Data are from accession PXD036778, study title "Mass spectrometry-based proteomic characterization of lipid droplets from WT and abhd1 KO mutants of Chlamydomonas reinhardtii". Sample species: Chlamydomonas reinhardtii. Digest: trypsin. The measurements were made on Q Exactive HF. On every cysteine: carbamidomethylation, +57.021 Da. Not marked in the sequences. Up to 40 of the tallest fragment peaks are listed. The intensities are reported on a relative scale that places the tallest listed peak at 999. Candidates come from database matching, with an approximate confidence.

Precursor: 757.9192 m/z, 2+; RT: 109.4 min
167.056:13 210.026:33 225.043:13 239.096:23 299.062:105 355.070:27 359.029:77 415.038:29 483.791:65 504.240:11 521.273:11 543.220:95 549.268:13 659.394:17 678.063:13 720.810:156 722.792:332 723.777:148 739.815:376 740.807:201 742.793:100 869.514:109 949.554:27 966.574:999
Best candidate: FSSNLPPISLGGAVR - 60%
Fragment annotation:
966.574 y10
869.514 y9
483.791 y10^2
949.554 y10-17
549.268 b5
521.273 a5